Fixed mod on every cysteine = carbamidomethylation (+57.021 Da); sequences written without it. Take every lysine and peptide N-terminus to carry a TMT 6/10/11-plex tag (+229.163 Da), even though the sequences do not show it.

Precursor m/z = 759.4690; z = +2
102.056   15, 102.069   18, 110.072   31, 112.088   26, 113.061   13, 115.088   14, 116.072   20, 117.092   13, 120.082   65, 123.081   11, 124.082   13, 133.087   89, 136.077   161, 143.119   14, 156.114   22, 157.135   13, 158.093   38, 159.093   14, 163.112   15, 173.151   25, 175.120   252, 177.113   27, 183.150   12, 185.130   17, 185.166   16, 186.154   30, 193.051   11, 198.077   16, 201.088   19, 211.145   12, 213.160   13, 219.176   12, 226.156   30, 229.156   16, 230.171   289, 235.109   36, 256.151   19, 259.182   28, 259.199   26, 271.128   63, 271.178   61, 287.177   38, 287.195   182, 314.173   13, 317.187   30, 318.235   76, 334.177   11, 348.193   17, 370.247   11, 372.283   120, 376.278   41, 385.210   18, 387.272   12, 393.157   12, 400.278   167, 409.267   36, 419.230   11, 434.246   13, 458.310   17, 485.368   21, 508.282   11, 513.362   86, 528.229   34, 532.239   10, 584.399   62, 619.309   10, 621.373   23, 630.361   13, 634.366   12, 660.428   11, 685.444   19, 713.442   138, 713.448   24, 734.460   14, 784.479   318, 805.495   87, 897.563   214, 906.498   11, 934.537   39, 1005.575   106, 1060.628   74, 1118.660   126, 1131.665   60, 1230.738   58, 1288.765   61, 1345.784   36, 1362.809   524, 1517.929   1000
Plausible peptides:
1) GIIAEAIYAVLR (confident)
Molecular formula: C68[13C]4H121N16[15N]O18
Precursor error: +3.6 ppm
Share of listed intensity explained: 71%
Bonds covered: 11 of 11
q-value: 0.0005
Annotated peaks: 102.056 -> immonium E | 112.088 -> immonium R-NH3 | 136.077 -> immonium Y | 157.135 -> internal IA-CO | 158.093 -> y1-NH3 | 175.120 -> y1 | 185.130 -> internal IA | 185.166 -> internal VL-CO | 201.088 -> internal AE | 213.160 -> internal VL | 230.171 -> tag ion | 235.109 -> internal YA | 259.199 -> a1 | 271.178 -> y2-NH3 | 287.195 -> b1 | 314.173 -> internal IAE | 334.177 -> internal YAV | 348.193 -> internal AIY | 370.247 -> y3-NH3 | 372.283 -> a2 | 385.210 -> internal IAEA | 387.272 -> y3 | 400.278 -> b2 | 419.230 -> internal AIYA | 458.310 -> y4 | 485.368 -> a3 | 513.362 -> b3 | 584.399 -> b4 | 621.373 -> y5 | 685.444 -> a5 | 713.442 -> b5 | 734.460 -> y6 | 784.479 -> b6 | 805.495 -> y7 | 897.563 -> b7 | 934.537 -> y8 | 1005.575 -> y9 | 1060.628 -> b8 | 1118.660 -> y10 | 1131.665 -> b9 | 1230.738 -> b10 | 1517.929 -> precursor

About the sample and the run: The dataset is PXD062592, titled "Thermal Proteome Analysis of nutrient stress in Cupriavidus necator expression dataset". The sample was taken from Cupriavidus necator H16. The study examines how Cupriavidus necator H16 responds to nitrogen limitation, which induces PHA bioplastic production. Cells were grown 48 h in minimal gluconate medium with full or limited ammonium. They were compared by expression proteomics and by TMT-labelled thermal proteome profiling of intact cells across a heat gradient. The sample: strain: H16; material: cells. Protease for the digest: trypsin. The data come from Q Exactive. Fragment peaks have been charge-reduced to 1+ wherever their charge could be determined.